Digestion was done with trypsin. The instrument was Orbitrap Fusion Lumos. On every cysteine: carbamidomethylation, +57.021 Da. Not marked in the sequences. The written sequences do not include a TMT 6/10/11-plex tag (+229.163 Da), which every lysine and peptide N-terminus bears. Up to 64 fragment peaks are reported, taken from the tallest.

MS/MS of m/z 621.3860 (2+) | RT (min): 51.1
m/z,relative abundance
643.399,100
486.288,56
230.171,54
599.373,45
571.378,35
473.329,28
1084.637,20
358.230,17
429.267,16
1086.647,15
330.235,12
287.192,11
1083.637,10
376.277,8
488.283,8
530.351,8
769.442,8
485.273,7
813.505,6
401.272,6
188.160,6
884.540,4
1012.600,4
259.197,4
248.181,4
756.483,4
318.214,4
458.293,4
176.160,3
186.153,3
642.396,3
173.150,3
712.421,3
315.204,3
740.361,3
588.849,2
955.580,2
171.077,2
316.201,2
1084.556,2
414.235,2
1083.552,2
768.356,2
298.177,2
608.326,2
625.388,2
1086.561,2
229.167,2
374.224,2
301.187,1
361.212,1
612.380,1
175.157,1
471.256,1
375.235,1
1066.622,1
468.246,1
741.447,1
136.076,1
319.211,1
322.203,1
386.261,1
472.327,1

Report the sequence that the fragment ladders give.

The precursor ion (m/z 621.3860, charge 2+) has a neutral mass of 1240.757 Da.

In the y series, reading runs from the C-terminus and begins at water plus a proton (19.018):
y1 376.277: +357.259 = K(+229.16)
y2 473.329: +97.052 = P
y3 530.351: +57.022 = G
y4 643.399: +113.048 = P(+15.99)
y5 756.483: +113.084 = L/I
y6 813.505: +57.022 = G
y7 884.540: +71.035 = A
y8 955.580: +71.040 = A
MH+ - last y ion: 286.18 = G with the terminal +229.16

Starting from a proton (1.007), the b series reads from the N-terminus:
b1 287.192: +286.185 = G with the terminal +229.16
b2 358.230: +71.038 = A
b3 429.267: +71.037 = A
b4 486.288: +57.021 = G
b5 599.373: +113.085 = L/I
b6 712.421: +113.048 = P(+15.99)
b7 769.442: +57.021 = G
From: last b ion; to: whole peptide (MH+ - H2O); difference: 454.31 = maybe K(+229.16) + P; order not shown

Peptide match GAAGLP[Oxidation]GPK; calc. mass 1240.755 Da. Caveat: nothing in these steps tells L from I.

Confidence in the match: 90%
Fragment annotation: y1 = 376.277, y2 = 473.329, y3 = 530.351, y4 = 643.399, y4²⁺ = 322.203, y5 = 756.483, y6 = 813.505, y7 = 884.540, y8 = 955.580, b1 = 287.192, b2 = 358.230, b3 = 429.267, b4 = 486.288, b5 = 599.373, b6 = 712.421, b7 = 769.442, y4-H2O = 625.388, a1 = 259.197, a2 = 330.235, a3 = 401.272, a4 = 458.293, a5 = 571.378, a7 = 741.447, p-H2O²⁺ = 612.380, P[Oxidation]G internal = 171.077, cleaved tag = 230.171